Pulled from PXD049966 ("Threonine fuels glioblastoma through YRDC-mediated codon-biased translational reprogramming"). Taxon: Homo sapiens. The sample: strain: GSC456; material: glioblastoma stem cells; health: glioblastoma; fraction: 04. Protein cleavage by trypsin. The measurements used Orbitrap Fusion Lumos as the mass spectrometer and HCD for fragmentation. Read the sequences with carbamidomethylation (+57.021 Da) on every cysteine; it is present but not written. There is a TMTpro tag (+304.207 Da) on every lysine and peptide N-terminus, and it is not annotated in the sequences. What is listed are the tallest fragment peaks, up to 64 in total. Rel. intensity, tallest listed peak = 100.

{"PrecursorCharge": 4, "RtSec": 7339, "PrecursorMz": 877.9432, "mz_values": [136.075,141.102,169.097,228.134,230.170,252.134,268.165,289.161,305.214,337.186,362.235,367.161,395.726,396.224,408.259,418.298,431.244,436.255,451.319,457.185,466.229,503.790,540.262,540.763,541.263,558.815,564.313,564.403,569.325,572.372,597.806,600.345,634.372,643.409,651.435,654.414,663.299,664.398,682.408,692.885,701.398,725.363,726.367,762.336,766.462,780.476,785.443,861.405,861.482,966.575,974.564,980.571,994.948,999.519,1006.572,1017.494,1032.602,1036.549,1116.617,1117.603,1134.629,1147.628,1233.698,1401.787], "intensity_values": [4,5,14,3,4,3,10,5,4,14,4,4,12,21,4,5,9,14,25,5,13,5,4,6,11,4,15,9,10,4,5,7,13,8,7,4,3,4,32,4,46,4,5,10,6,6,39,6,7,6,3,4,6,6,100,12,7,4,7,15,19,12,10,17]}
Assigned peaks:
289.161: y2 +NR
762.336: y7
861.405: y8 +V
1017.494: y10 +GV
572.372: b3 +PGL
643.409: b4 +A
861.482: b6 +M(+15.99)A
974.564: b7 +L
305.214: tag ion
Matches: {"PGLAM(+15.99)ALSGSTEPCAQLSISSIGVVGTAEDNR": "highly likely"}
Formula: C140[13C]7H247N39[15N]2O53S2
Error: -2.1 ppm
Share of listed intensity explained: 8%
Measured neutral mass: 3507.744 Da